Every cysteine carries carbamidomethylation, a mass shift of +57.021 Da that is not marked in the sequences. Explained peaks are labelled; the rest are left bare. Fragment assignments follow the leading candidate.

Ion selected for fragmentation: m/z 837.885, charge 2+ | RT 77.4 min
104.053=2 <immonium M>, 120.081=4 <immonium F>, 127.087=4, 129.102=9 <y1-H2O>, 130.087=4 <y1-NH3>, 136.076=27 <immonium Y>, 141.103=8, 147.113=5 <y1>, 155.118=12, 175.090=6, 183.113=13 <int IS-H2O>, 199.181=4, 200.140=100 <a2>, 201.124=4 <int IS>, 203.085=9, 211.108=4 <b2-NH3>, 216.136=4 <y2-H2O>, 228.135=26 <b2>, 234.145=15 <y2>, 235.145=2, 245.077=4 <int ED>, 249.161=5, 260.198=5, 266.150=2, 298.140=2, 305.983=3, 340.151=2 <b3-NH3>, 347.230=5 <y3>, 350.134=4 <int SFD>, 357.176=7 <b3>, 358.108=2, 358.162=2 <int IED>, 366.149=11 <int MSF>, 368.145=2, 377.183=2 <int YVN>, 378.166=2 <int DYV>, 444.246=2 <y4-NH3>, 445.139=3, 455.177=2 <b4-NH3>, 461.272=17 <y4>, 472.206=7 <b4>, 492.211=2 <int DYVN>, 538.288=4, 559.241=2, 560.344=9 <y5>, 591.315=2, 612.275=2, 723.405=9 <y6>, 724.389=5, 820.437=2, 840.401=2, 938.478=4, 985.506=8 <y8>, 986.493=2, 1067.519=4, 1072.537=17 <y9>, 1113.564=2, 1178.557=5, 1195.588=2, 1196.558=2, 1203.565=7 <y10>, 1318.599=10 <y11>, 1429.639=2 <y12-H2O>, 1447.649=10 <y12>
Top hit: NIEDMSFDYVNISK (high)
Modified residues: none | Elemental formula: C73H111N17O26S | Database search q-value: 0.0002 | Source protein: Chorismate synthase (aroC, Q187E5) | Position in protein: 161-174 | Taxon: Clostridioides difficile | Observed mass: 1673.755 Da | Order taken from the database: N1-I2, F7-D8

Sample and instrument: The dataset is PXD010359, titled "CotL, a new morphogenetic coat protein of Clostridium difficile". Material from Clostridioides difficile 630 was analysed. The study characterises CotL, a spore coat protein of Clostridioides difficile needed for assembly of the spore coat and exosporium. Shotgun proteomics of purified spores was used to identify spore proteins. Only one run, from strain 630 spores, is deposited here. Experimental condition: strain: 630; material: spores; extract: total spore proteins, urea 8 M. Proteins were proteolysed with trypsin. Recorded with HCD fragmentation (instrument: Q Exactive HF).